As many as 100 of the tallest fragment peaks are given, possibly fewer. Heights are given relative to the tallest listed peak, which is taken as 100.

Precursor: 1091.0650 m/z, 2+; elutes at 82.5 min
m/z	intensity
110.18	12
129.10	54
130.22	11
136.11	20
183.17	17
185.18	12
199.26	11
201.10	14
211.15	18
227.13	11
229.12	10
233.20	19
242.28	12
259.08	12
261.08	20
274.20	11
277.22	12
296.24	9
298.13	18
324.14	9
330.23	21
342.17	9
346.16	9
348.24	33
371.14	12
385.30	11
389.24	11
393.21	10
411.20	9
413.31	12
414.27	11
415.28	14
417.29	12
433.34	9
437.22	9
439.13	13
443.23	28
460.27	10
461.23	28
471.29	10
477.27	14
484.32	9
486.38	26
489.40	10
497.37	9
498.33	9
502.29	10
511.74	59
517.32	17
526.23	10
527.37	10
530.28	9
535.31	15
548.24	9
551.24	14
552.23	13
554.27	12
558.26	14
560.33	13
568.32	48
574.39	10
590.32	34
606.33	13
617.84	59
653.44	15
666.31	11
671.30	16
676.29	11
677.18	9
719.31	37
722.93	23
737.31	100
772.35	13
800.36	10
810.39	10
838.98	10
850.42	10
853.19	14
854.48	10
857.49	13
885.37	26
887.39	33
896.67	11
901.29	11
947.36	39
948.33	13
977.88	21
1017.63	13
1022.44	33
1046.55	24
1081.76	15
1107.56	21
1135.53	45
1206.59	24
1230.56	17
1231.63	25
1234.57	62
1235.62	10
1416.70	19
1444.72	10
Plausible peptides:
1. VRDDANTLHIVPLPYSLEE	confident
PTMs: none; Elemental formula: C97H153N25O32; Theoretical neutral mass: 2180.1113 Da; Intensity explained: 38%; Bonds covered: 10 of 18; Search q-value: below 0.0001
Annotation: y4 477.27 | y6 737.31 | y7 850.42 | y8 947.36 | y9 1046.55 | b3 371.14 | b6 671.30 | b7 772.35 | b8 885.37 | b9 1022.44 | b9++ 511.74 | b10 1135.53 | b10++ 568.32 | b11 1234.57 | b11++ 617.84 | b13 1444.72 | y2-H2O 259.08 | y6-H2O 719.31 | a8 857.49 | a10 1107.56 | immonium Y 136.11 | y8 isotope 948.33 | b11 isotope 1235.62

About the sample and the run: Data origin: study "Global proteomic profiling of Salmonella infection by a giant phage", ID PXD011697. The specimen is from Salmonella phage SPN3US. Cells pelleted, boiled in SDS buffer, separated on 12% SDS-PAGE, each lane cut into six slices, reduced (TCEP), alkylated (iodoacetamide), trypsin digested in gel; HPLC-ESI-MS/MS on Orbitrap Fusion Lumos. The sample: material: cells; medium: M9CA medium with glucose. Proteolysis: trypsin. The peptides were measured on Orbitrap Fusion Lumos. Expect fragment mass errors of up to 0.5 m/z.